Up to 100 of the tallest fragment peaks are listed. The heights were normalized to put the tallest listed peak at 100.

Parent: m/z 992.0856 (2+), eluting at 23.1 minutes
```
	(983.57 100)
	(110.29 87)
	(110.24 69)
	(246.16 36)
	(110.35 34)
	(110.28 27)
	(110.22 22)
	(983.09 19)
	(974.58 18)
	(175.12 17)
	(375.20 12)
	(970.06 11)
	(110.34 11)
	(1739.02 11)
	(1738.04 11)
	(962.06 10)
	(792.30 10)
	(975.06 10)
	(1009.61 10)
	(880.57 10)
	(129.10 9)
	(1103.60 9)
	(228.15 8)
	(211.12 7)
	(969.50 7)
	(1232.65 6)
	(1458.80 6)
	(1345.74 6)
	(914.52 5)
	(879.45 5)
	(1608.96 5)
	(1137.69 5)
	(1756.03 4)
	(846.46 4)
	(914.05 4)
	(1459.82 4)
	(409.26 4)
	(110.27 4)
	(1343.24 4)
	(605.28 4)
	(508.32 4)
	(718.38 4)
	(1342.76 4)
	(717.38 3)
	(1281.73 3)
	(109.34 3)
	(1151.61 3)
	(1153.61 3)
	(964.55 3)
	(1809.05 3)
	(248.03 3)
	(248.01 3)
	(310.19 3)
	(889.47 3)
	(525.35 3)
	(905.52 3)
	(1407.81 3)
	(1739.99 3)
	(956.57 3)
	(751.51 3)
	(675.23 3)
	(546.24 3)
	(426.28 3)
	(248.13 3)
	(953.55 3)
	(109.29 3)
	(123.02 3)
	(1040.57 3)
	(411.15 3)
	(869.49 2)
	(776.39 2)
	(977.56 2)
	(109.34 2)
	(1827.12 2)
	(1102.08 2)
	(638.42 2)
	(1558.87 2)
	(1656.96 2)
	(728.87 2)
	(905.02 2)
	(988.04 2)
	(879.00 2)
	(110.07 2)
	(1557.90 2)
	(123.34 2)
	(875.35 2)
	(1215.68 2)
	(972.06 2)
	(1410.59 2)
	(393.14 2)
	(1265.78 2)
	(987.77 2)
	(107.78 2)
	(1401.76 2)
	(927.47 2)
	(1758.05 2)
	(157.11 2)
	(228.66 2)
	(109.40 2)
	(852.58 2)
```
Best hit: ARVVVLLEEKKLTEEAR, 0.99
Mods: none
Precursor mass error: +2.1 ppm
Matched intensity: 44%
Bond coverage: 15 of 16
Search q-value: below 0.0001
Source protein: Uncharacterized protein (Amuc_1473, B2UL22)
Location: 122-138
Protein's organism: Akkermansia muciniphila
Residues whose order the peaks leave open: T13-E14
Identified fragments: 983.57 -> precursor-NH3++, 246.16 -> y2, 983.09 -> precursor-H2O++, 974.58 -> y8, 175.12 -> y1, 375.20 -> y3, 1739.02 -> y15-NH3, 1738.04 -> b15, 1009.61 -> b9, 880.57 -> b8, 1103.60 -> y9, 228.15 -> b2, 211.12 -> b2-NH3, 1232.65 -> y10, 1458.80 -> y12, 1345.74 -> y11, 1608.96 -> b14, 1137.69 -> b10, 1756.03 -> y15, 846.46 -> y7, 409.26 -> b4-NH3, 605.28 -> y5, 508.32 -> b5-NH3, 718.38 -> y6, 1809.05 -> b16, 310.19 -> b3-NH3, 525.35 -> b5, 905.52 -> b16++ iso1, 956.57 -> y16++, 751.51 -> b7, 426.28 -> b4, 638.42 -> b6, 1656.96 -> y14, 905.02 -> b16++, 1557.90 -> y13, 1265.78 -> b11, 157.11 -> y1-H2O

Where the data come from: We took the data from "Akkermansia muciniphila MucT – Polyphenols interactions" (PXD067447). The sample derives from Akkermansia muciniphila ATCC BAA-835. Cell pellets lysed by sonication in Tris buffer, proteins reduced, alkylated and trypsin digested; peptides analysed by nanoLC-MS/MS on an nLC1000 with an Orbitrap Exploris 480. Recorded for this sample: strain: MucT (ATCC BAA-835); material: cells; medium: basal medium; treatment: vehicle control; time: 21 h. Digestion protease: trypsin. Instrument: Orbitrap Exploris 480, HCD.